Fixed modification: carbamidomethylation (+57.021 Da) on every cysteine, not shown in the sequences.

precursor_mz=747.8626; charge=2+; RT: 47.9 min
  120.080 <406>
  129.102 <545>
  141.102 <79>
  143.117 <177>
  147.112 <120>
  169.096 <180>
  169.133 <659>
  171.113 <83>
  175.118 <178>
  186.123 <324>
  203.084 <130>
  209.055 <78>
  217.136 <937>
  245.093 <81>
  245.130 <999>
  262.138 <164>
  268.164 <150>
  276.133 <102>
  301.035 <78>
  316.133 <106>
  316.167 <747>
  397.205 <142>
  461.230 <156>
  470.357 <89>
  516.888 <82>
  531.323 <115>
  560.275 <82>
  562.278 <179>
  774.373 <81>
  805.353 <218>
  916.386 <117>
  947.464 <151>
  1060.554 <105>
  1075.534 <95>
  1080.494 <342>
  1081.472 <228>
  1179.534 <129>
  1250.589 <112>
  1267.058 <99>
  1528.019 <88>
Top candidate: LMAVFQNETAQDK (confidence 99%)
Chemical formula: C64H103N17O22S; Calculated mass: 1493.7184 Da; Precursor mass error: -5.2 ppm; Explained intensity: 62%; Cleavages seen: 8 of 12; Protein match: HEAT repeat domain-containing protein (NITMOv2_0472, A0A0K2G7I7); Residues: 78-90; Organism: Nitrospira moscoviensis; Measured neutral mass: 1493.711 Da; Order not fixed by the main ion series: L1-M2, F5-Q6, N7-E8, A10-Q11
Annotated peaks:
- y(1), 147.112
- y(2), 262.138
- y(4), 461.230
- y(5), 562.278
- y(7), 805.353
- y(9), 1080.494
- y(11), 1250.589
- b(2), 245.130
- b(3), 316.167
- y(1)-H2O, 129.102
- y(8)-NH3, 916.386
- a(2), 217.136
- internal AV-CO, 143.117
- internal AV, 171.113
- internal MA, 203.084
- internal FQ, 276.133
- imm. F, 120.080

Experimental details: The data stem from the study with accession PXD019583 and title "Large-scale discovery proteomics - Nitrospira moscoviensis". The sample was sourced from Nitrospira moscoviensis. Conditions of this sample: run type: fraction series; strain: M-1; genome: NZ_CP011801.1; material: cells; medium: NOB mineral salts medium with nitrite; setting: membrane bioreactor, steady state; extract: soluble protein fraction, high pH reversed-phase fractionated; fraction: high pH fraction 5. Enzyme used for proteolysis: trypsin. The mass spectrometer used for acquisition was Q Exactive.